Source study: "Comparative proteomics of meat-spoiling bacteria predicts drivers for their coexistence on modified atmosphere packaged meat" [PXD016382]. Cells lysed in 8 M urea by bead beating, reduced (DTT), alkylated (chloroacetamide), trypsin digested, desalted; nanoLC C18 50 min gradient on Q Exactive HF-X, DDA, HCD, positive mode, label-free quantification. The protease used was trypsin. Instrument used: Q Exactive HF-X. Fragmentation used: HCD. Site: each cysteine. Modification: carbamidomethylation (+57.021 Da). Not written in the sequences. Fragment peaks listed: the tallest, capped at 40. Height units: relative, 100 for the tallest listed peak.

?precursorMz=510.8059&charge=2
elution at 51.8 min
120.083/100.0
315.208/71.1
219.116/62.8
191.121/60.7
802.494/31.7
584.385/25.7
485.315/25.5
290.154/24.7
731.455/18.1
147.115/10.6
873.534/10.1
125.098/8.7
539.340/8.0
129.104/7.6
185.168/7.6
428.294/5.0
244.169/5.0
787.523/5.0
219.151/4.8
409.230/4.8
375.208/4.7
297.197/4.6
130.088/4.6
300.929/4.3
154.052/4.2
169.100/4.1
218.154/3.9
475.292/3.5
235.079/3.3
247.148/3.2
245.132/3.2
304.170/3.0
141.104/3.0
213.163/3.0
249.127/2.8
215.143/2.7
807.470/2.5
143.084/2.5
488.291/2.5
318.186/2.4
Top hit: FAAFVGLPAK
Reliability: near certain
Modified residues: none | Molecular formula: C51H77N11O11 | Calculated monoisotopic mass: 1019.5804 Da | Matched intensity: 87% | Bonds covered: 9 of 9 | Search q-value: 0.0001 | Protein: Glutaminase (glsA, A0A1D2KID4) | Protein's organism: Brochothrix thermosphacta | Precursor neutral mass: 1019.597 Da
Annotated peaks: 120.08 immonium F; 129.10 y1-H2O; 130.09 y1-NH3; 141.10 internal-PA-CO; 143.08 internal-AA; 147.12 y1; 169.10 internal-PA; 191.12 a2; 218.15 y2; 219.12 b2; 219.15 internal-FV-CO; 247.15 internal-FV; 290.15 b3; 297.20 y3-H2O; 304.17 internal-FVG; 315.21 y3; 318.19 internal-AFV; 375.21 internal-AFVG; 428.29 y4; 485.32 y5; 584.39 y6; 731.46 y7; 802.49 y8; 873.53 y9